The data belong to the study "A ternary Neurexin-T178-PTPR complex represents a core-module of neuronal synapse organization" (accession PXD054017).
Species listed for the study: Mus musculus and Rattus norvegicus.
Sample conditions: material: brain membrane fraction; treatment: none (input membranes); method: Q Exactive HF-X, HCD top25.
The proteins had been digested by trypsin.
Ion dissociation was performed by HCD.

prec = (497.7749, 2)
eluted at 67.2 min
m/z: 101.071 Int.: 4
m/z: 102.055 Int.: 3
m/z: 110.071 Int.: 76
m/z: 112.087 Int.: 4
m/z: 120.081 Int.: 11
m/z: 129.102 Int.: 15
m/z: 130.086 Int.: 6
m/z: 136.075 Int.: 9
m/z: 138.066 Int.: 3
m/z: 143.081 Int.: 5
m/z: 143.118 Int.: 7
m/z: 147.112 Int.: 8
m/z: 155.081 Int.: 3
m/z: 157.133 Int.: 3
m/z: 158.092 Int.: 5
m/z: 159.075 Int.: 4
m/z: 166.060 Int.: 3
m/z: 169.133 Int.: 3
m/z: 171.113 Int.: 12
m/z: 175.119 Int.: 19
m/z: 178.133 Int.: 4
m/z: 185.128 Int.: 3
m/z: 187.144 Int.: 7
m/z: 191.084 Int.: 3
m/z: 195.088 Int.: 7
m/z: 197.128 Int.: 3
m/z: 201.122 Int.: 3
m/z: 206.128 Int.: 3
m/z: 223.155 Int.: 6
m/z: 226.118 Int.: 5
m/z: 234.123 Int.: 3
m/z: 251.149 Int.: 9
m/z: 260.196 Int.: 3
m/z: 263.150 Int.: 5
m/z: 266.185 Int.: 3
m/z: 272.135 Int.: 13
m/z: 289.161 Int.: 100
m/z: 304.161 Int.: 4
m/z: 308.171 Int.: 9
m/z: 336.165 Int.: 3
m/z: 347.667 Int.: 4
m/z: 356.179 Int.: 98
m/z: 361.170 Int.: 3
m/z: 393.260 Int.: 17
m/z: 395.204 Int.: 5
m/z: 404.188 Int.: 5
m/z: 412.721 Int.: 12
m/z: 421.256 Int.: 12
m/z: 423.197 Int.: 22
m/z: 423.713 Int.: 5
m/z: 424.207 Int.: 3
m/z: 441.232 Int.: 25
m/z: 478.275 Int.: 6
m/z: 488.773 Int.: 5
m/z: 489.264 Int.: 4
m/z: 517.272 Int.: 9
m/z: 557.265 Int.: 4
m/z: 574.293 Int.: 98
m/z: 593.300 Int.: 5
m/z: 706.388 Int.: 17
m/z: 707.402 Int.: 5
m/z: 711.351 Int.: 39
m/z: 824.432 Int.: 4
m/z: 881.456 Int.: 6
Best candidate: LGLHGLDNR
ID confidence: almost certain, 99%
PTMs: none
Theoretical neutral mass: 993.5356 Da
Precursor mass error: -0.3 ppm
Bonds covered: 8 of 8
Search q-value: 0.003
Neutral mass: 993.535 Da
Termini: one end was not made by the enzyme
Order taken from the database: none
Fragment matches: y_1 = 175.119, y_2 = 289.161, y_3 = 404.188, y_4 = 517.272, y_5 = 574.293, y_6 = 711.351, y_6++ = 356.179, y_7 = 824.432, y_7++ = 412.721, y_8 = 881.456, y_8++ = 441.232, b_2 = 171.113, b_4 = 421.256, b_5 = 478.275, b_7 = 706.388, y_1-NH3 = 158.092, y_2-NH3 = 272.135, y_5-NH3 = 557.265, y_6-NH3++ = 347.667, b_3-H2O = 266.185, a_2 = 143.118, a_4 = 393.260, p-H2O++ = 488.773, p-NH3++ = 489.264, internal-HG = 195.088, internal-LH-CO = 223.155, internal-LH = 251.149, internal-GLH = 308.171, internal-HGLD = 423.197, imm H = 110.071, imm R-NH3 = 112.087, internal-HGLD 13C = 424.207, b_7 13C = 707.402